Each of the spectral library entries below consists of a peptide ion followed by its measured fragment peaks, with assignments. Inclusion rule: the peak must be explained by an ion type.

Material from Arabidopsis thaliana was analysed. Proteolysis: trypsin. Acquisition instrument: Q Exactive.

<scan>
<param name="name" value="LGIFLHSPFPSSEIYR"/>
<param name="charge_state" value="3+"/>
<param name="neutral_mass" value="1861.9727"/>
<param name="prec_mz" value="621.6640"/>
<MZ>143.117 157.095 171.111 175.118 185.090 225.096 233.163 251.147 261.157 284.194 318.178 321.152 338.180 398.215 426.214 451.261 485.246 580.303 651.310 660.318 667.336 681.407 716.862 740.444 754.365 768.432 790.388 833.399 851.416 866.439 875.444 998.494 1012.552 1095.539 1182.566</MZ>
<h>2.4 3.9 6.1 5.7 4.0 7.4 2.2 3.7 2.1 5.1 5.5 4.2 9.2 6.5 43.1 8.3 8.9 6.1 12.8 10.9 29.7 5.0 3.4 5.4 54.0 18.4 7.8 14.1 100.0 12.5 14.3 7.6 25.7 43.6 22.7</h>
<ion>"a2" "SP-CO internal" "b2" "y1" "SP internal" "HS internal" "IF-CO internal" "LH internal" "IF internal" "b3" "GIF internal" "y2-NH3" "y2" "FLH internal" "y7++" "y3" "FLHS internal" "y4" "y11-H2O++" "y11++" "y5" "b6" "y12++" "a7" "y6" "b7" "y13++" "y7-H2O" "y7" "y15-H2O++" "y15++" "y8" "b9" "y9" "y10"</ion>
</scan>
Estimated probability: 99%